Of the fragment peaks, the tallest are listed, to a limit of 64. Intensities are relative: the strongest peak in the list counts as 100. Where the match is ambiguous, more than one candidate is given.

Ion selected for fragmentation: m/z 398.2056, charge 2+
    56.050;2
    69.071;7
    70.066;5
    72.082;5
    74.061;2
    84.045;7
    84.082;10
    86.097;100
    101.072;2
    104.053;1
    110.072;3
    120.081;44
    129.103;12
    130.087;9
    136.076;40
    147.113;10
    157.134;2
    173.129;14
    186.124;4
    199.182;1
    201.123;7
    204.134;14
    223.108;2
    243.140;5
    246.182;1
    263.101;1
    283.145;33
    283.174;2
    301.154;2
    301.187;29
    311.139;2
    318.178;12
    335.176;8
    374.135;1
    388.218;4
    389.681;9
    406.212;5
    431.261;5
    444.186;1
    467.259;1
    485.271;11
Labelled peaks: y1 +K = 147.113, y2 +G = 204.134, y3 +P = 301.187, y4 +S = 388.218, y5 +P = 485.271, y5++ = 243.140, b2 +FY = 311.139, y1-H2O = 129.103, y1-NH3 = 130.087, y2-H2O = 186.124, y3-H2O = 283.174, y5-H2O = 467.259, a2 = 283.145, imm P = 70.066, imm K-NH3 = 84.082, imm F = 120.081, imm Y = 136.076
Peptide: FYPSPGK
Match confidence: firm
Other contenders: n/a
Modifications: none | Molecular formula: C39H54N8O10 | Share of listed intensity explained: 54% | Observed mass: 794.397 Da

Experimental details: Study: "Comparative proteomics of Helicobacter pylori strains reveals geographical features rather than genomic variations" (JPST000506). Experimental condition: organism: Helicobacter pylori. Digest: trypsin.